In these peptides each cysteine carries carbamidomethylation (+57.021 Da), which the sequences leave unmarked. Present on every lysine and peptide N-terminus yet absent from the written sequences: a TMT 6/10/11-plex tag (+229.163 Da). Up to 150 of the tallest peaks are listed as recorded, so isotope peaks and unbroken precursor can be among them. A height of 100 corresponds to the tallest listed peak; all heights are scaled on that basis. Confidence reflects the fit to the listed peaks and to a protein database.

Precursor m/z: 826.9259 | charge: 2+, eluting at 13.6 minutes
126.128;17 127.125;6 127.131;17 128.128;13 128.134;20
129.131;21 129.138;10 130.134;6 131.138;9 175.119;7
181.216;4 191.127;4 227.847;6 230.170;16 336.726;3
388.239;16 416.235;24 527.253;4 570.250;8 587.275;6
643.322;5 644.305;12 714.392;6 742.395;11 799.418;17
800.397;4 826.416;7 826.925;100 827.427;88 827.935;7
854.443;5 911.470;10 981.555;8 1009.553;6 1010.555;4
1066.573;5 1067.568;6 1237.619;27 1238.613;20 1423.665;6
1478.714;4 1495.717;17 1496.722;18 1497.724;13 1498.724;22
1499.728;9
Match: GEP(+15.99)GGVGPIGP(+15.99)P(+15.99)GER - favoured
Ions assigned: 126.128 = reporter, 127.125 = reporter, 127.131 = reporter, 128.128 = reporter, 128.134 = reporter, 129.131 = reporter, 129.138 = reporter, 130.134 = reporter, 131.138 = reporter, 175.119 = y1+, 230.170 = intact tag, 388.239 = a2+, 416.235 = b2+, 570.250 = y5-NH3+, 587.275 = y5+, 643.322 = b5+, 644.305 = y6+, 742.395 = b6+, 799.418 = b7+, 826.925 = prec++, 827.427 = prec++ M+1, 827.935 = prec++ M+2, 854.443 = y8+, 911.470 = y9+, 981.555 = a9+, 1009.553 = b9+, 1010.555 = b9+ M+1, 1066.573 = b10+, 1067.568 = y11+, 1237.619 = y13+, 1238.613 = y13+ M+1, 1478.714 = b14+

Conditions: Species: Homo sapiens. Conditions of this sample: material: vitreous humor. Proteins were digested with trypsin. Run on Orbitrap Exploris 480, fragmented with HCD.